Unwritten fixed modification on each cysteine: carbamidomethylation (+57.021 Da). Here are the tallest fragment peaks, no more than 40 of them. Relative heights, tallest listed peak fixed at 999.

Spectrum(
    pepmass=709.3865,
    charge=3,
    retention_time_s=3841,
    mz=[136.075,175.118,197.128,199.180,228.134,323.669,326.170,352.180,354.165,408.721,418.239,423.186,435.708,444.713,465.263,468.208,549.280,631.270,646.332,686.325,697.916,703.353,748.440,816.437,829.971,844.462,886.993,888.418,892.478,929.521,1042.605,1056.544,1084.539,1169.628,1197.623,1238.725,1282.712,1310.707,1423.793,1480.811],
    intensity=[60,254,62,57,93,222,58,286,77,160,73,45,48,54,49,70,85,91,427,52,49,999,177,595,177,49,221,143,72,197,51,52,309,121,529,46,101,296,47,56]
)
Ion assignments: 175.118 y1; 418.239 y3; 549.280 y4; 646.332 y5; 323.669 y5++; 703.353 y6; 352.180 y6++; 816.437 y7; 408.721 y7++; 929.521 y8; 465.263 y8++; 1042.605 y9; 1238.725 y11; 697.916 y12++; 748.440 y13++; 829.971 y14++; 886.993 y15++; 354.165 b3; 468.208 b4; 631.270 b5; 888.418 b7; 444.713 b7++; 1084.539 b9; 1197.623 b10; 1310.707 b11; 1423.793 b12; 1480.811 b13; 686.325 y6-NH3; 435.708 b7-H2O++; 326.170 a3; 1056.544 a9; 1169.628 a10; 1282.712 a11; 197.128 int(PV); 228.134 int(IN); 136.075 immonium Y
Possible sequences:
- [-17.0265]-QEINYTRPVIILGPMKDR | 0.99
Molecular formula: C95H156N26O27S | Monoisotopic mass: 2125.1354 Da | Precursor mass error: +1.1 ppm | Matched intensity: 97% | Bond coverage: 13 of 17 | Source protein: Disks large homolog 2 (Dlg2, Q91XM9) | Protein's organism: Mus musculus | Neutral mass: 2125.138 Da | Order not shown by the fragments: Q1-I3, P8-V9, K16-D17

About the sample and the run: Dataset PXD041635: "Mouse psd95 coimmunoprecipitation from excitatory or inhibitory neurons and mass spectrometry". Taxon: Mus musculus. Sample conditions: genotype: PSD95-GFP knock-in, Cre in CaMKII excitatory neurons; neuron type: excitatory; extract: GFP nanobody pull-down of PSD95 complexes. The proteins had been digested by trypsin. Instrument: LTQ; fragmentation: HCD.